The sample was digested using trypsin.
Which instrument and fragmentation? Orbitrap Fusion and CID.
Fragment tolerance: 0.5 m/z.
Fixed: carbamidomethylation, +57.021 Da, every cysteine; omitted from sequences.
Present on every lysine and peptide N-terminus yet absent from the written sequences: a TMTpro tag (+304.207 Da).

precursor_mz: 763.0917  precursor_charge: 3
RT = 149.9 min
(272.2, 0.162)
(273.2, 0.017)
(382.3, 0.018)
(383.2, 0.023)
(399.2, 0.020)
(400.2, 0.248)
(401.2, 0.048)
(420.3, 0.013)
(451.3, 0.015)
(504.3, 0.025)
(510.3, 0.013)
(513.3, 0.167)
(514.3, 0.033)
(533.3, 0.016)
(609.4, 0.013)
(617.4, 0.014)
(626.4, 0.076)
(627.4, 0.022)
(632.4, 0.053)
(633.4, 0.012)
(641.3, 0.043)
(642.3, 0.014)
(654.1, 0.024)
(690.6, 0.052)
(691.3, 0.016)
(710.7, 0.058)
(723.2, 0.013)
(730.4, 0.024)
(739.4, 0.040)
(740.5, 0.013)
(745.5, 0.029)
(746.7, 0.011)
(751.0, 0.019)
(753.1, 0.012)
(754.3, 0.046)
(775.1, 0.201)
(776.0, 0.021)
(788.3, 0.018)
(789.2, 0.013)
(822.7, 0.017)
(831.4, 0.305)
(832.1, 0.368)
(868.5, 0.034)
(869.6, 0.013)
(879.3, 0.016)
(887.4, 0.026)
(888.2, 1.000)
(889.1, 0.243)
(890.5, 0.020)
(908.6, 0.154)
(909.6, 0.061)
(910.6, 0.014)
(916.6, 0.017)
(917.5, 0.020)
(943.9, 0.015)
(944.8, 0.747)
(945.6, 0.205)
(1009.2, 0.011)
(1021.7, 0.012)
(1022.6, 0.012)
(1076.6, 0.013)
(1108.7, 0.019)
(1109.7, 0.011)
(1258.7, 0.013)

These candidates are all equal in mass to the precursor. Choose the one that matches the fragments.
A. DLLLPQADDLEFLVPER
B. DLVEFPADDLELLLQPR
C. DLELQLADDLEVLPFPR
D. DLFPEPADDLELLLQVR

Choose B, DLVEFPADDLELLLQPR.

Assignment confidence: 99%
Assignments:
y2+	272.2
y3-NH3+	383.2
y3+	400.2
y3+ isotope	401.2
y4+	513.3
y4+ isotope	514.3
y5+	626.4
y5+ isotope	627.4
b3+	632.4
b3+ isotope	633.4
b9++	654.1
y12++	690.6
y6+	739.4
y6+ isotope	740.5
b11++	775.1
b12++	831.4
y7+	868.5
y7+ isotope	869.6
b13++	888.2
b5-H2O+	890.5
b5+	908.6
b5+ isotope	909.6
b14++	944.8